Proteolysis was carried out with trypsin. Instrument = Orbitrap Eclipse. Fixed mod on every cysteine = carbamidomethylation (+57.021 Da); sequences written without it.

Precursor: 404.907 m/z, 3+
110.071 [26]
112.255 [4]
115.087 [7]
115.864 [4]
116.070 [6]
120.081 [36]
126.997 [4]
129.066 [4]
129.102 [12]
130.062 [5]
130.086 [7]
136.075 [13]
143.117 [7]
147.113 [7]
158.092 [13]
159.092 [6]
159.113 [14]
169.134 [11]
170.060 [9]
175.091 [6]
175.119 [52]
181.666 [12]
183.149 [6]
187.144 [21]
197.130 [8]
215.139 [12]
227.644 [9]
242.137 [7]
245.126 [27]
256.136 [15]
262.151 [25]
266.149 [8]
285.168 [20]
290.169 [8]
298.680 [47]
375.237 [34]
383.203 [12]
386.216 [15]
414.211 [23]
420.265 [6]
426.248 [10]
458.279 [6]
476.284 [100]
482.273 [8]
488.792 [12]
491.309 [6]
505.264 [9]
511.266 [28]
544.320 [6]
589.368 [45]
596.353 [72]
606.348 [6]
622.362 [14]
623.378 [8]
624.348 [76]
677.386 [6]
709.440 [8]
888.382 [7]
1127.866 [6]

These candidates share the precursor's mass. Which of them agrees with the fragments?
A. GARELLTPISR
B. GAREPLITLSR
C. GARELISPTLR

B fits best.

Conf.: very high, 99%
Ions assigned: [(129.066, "b2"), (158.092, "y1-NH3"), (175.119, "y1"), (187.144, "internal IT-CO"), (197.130, "internal IT-H2O"), (215.139, "internal IT"), (245.126, "y2-NH3"), (256.136, "b5^2+"), (262.151, "y2"), (285.168, "b3"), (375.237, "y3"), (383.203, "internal REP"), (386.216, "a4"), (414.211, "b4"), (476.284, "y4"), (511.266, "b5"), (589.368, "y5"), (596.353, "a6"), (624.348, "b6")]